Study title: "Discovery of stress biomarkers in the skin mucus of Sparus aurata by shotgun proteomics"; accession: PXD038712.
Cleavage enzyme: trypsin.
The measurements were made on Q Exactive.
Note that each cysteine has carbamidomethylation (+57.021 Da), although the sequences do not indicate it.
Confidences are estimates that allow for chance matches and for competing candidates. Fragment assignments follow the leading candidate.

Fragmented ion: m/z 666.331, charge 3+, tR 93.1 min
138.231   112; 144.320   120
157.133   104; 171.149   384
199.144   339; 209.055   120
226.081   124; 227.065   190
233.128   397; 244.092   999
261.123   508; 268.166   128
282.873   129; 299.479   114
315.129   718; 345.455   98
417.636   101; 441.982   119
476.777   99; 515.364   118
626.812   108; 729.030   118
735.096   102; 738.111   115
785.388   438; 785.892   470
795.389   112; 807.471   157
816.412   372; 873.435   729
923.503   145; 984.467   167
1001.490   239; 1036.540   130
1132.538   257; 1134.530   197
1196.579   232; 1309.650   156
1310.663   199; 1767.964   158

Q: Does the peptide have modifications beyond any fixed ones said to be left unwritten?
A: None to report.

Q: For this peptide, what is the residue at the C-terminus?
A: K, lysine.

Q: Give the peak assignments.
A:
ion	m/z
y4+	515.364
y6+ +YE	807.471
y8+ +ND	1036.540
y9+ +C	1196.579
y10+ +I	1309.650
y12++ +PY	785.388
b2+ +DQ	244.092
b3+ +A	315.129
b2-H2O+	226.081
b2-NH3+	227.065
y12++ M+1	785.892
y10+ M+1	1310.663

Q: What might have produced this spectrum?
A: DQAIPYICNDYEIRVK
Chance of being right: 0.99
Probable second peptide in the scan: VVMQGPGPWGFR, charge 2, m/z 665.84; its peaks: b2+ 199.144, y7+ 816.412, y8+ 873.435, y9+ 1001.490, y10+ 1132.538